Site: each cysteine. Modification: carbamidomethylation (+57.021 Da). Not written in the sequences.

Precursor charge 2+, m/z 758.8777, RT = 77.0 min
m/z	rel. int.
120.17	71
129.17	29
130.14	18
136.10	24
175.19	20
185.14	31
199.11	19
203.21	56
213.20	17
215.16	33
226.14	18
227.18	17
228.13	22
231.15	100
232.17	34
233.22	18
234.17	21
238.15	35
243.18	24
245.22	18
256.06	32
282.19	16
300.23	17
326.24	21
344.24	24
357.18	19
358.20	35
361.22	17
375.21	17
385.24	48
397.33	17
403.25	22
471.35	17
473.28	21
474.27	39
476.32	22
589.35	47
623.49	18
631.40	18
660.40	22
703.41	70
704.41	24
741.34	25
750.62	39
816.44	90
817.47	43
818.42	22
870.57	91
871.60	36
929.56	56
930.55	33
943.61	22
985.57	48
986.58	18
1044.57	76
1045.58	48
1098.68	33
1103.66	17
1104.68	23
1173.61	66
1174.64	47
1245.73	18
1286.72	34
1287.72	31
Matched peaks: 175.19 = y1; 203.21 = a2; 213.20 = b2-H2O; 231.15 = b2; 326.24 = b3-H2O; 344.24 = b3; 361.22 = y3; 473.28 = b4; 474.27 = y4; 589.35 = y5; 703.41 = y6; 704.41 = y6 iso1; 816.44 = y7; 817.47 = y7 iso1; 929.56 = y8; 930.55 = y8 iso1; 1044.57 = y9; 1045.58 = y9 iso1; 1173.61 = y10; 1174.64 = y10 iso1; 1286.72 = y11; 1287.72 = y11 iso1
Match: TELEDLLNDLEGR
Estimated probability: 99%
Other candidates: -
Chemical formula: C63H105N17O26 | Matched intensity: 46% | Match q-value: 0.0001 | Protein: Uncharacterized protein (A0A913XA20) | Position in protein: 914-926 | Observed mass: 1515.741 Da | Order taken from the database: T1-E2, E11-G12

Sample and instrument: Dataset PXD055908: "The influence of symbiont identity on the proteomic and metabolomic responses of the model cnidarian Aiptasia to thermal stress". Origin (species): Exaiptasia diaphana. The sample: material: host tissue fraction (symbionts removed). Protease used: trypsin. For these measurements the instrument was Orbitrap Fusion Lumos and fragmentation was done by HCD. Fragment tolerance: 0.5 m/z.